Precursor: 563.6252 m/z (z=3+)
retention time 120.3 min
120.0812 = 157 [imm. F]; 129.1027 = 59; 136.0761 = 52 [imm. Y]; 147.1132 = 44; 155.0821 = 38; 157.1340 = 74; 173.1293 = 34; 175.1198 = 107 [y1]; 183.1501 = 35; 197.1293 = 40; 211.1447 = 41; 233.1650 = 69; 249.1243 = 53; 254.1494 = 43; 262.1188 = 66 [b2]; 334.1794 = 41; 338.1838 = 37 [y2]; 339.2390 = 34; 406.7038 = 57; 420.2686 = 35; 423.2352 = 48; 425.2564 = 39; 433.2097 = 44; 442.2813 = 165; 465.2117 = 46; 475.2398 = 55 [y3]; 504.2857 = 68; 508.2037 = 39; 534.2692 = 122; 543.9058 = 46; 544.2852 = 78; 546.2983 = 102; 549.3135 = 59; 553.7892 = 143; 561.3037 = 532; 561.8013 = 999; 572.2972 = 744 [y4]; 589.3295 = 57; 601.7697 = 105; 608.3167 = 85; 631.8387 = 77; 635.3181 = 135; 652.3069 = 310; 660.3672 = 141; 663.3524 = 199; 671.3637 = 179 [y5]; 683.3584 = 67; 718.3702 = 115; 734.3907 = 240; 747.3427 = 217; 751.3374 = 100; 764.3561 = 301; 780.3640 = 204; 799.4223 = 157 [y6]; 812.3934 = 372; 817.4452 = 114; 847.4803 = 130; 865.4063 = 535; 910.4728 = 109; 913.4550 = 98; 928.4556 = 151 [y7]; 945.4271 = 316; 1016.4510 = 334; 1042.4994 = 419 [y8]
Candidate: FNLTGLNEQVPHYR isolated at M+1
Est. probability: 0.90
Next best: LRHFEELETIMDR, probability 0.05
Different peptides fit this precursor.
Modifications: none
Theoretical neutral mass: 1686.8478 Da
Intensity explained: 22%
Measured neutral mass: 1687.854 Da (M+1 peak)
Residues the ladder does not order: F1-N2, L3-L6

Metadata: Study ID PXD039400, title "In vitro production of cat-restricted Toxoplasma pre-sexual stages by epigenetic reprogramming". Organisms in this study: Homo sapiens and Toxoplasma gondii RH. Cleaved with trypsin. Spectrometer: Q Exactive HF.